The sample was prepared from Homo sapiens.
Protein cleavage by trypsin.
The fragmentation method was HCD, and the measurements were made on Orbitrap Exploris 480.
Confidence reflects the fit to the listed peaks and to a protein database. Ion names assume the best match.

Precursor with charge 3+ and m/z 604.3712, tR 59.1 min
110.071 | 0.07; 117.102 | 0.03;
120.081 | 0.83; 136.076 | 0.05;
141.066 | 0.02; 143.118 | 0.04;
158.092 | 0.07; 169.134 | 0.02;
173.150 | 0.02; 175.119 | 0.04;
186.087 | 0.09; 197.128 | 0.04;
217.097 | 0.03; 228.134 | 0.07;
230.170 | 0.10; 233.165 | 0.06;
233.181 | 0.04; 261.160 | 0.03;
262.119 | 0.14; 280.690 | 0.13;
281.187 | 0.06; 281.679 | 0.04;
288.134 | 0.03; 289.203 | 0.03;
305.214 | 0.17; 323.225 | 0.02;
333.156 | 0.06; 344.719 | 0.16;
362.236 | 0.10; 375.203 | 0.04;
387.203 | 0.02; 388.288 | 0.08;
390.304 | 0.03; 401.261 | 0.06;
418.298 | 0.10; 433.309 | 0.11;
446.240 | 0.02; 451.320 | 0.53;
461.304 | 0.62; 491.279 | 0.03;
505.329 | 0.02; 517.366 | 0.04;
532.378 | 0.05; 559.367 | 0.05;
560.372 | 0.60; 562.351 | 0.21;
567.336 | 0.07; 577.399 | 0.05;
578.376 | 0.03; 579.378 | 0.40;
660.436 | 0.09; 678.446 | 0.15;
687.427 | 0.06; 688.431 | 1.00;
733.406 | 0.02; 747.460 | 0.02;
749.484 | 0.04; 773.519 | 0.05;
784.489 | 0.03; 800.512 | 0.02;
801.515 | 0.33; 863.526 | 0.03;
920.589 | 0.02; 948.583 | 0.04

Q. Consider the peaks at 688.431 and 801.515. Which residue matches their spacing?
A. A gap of 113.084 fits leucine or isoleucine (L/I), residue mass 113.084.

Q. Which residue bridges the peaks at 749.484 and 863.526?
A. The peaks are 114.042 apart, matching asparagine (N) with residue mass 114.043.

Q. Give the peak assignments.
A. immonium F = 120.08, int NA-CO = 158.09, int NA = 186.09, int VQ = 228.13, int LF-CO = 233.17, int LF = 261.16, int FN = 262.12, y2-NH3++ = 281.68, tag ion = 305.21, int FNA = 333.16, b1 = 362.24, int LFN = 375.20, a2 = 433.31, int LFNA = 446.24, y1 = 451.32, b2 = 461.30, a3 = 532.38, b3 = 560.37, y2 = 579.38, y3-H2O = 660.44, y3 = 678.45, b4 = 688.43, y4 = 749.48, a5 = 773.52, b5-NH3 = 784.49, b5 = 801.52, y5 = 863.53, a6 = 920.59, b6 = 948.58

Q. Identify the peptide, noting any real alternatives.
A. {"(+304.21)-GVVQLFNAVQK(+304.21)": 0.99}